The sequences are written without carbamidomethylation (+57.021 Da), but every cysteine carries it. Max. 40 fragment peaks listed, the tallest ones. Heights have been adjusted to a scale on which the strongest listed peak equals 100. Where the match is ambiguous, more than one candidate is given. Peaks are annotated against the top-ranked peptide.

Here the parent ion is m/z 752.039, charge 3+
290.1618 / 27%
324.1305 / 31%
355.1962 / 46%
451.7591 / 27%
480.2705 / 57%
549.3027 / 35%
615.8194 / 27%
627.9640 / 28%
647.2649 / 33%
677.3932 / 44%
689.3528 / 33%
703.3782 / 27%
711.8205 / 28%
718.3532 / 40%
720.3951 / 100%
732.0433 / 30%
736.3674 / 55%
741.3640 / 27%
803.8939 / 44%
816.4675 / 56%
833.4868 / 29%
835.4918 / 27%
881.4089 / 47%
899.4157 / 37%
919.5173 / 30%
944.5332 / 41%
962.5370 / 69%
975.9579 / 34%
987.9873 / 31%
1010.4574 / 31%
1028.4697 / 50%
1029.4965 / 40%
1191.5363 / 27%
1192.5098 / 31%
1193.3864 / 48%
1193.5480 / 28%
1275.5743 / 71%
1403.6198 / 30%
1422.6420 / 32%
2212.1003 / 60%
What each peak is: 549.30 is y_5 | 720.40 is y_6 | 833.49 is y_7 | 962.54 is y_8 | 736.37 is b_7 | 899.42 is b_8 | 1028.47 is b_9 | 1191.54 is b_10 | 703.38 is y_6-NH3 | 816.47 is y_7-NH3 | 944.53 is y_8-H2O | 718.35 is b_7-H2O | 881.41 is b_8-H2O | 1010.46 is b_9-H2O | 1403.62 is b_12-H2O | 324.13 is GEH internal
Top candidate: ELGEHGLYEYTELK[+43.0058]TVAMK
P(correct): 40%
Neutral mass: 2253.095 Da

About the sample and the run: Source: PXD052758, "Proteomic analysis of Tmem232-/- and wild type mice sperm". The biological source of the sample is Mus musculus. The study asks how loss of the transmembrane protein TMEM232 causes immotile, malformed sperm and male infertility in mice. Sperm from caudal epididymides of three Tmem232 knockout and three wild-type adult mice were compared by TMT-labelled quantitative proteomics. Conditions of this sample: material: sperm from caudal epididymis; time: 8 weeks old; multiplexed genotypes: Tmem232 knockout and wild type. Digest: trypsin. MS instrument: timsTOF Pro. Fragments with a clear isotope pattern were recalculated as singly charged ions.